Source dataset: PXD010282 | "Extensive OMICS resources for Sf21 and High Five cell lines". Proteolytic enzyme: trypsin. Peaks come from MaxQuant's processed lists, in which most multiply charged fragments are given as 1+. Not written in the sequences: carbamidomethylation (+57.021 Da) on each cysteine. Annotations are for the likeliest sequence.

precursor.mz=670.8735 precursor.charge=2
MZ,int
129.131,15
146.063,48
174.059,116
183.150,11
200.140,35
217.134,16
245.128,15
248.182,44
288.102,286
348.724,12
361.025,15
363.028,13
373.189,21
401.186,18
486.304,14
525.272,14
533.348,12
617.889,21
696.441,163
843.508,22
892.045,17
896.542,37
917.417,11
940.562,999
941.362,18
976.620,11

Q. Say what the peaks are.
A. 486.304 -> y4, 696.441 -> y6, 348.724 -> y6^2, 843.508 -> y7, 940.562 -> y8, 174.059 -> b1, 288.102 -> b2, 401.186 -> b3, 146.063 -> a1, 373.189 -> a3, 217.134 -> internal-PF-CO, 245.128 -> internal-PF

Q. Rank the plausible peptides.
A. (ac)-MNIPFPILTPR
Assignment confidence: 99%